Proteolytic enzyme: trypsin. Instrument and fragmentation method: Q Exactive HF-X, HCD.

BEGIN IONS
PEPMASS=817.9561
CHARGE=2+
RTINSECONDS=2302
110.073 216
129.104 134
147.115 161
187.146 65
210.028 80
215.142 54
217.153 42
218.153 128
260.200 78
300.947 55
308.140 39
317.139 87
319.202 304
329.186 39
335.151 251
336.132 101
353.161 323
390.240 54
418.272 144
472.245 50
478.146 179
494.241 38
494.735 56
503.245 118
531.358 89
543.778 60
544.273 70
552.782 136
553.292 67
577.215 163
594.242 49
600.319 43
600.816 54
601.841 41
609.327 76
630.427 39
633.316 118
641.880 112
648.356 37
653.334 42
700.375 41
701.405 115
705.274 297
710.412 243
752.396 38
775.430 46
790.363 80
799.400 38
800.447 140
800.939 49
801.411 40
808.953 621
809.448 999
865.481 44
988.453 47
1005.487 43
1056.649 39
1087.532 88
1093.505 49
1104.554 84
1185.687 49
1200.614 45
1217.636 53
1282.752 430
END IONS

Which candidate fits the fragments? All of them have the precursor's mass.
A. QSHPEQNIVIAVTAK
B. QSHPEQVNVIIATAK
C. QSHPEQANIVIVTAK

C
Count the b and y ions that match: 12 for A, 10 for B and 18 for C.

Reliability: almost certain, 99%
What each peak is: 809.448 = prec-17^2+, 808.953 = prec-18^2+, 1282.752 = y(12), 353.161 = b(3), 319.202 = y(3), 335.151 = b(3)-18, 710.412 = y(13)^2+, 110.073 = Imm-H, 147.115 = y(1), 418.272 = y(4), 552.782 = b(10)^2+, 129.104 = y(1)-18, 218.153 = y(2), 503.245 = b(9)^2+, 701.405 = y(13)-18^2+, 641.880 = y(12)^2+, 336.132 = b(3)-17, 531.358 = y(5), 1087.532 = b(10)-17, 1104.554 = b(10), 609.327 = b(11)^2+, 544.273 = b(10)-17^2+, 543.778 = b(10)-18^2+, 494.735 = b(9)-17^2+, 600.816 = b(11)-17^2+, 1217.636 = b(11), 1185.687 = y(11), 988.453 = b(9)-17, 1200.614 = b(11)-17, 600.319 = b(11)-18^2+, 1005.487 = b(9), 653.334 = int. PEQANI, 700.375 = b(13)-18^2+, 630.427 = y(6), 1056.649 = y(10), 494.241 = b(9)-18^2+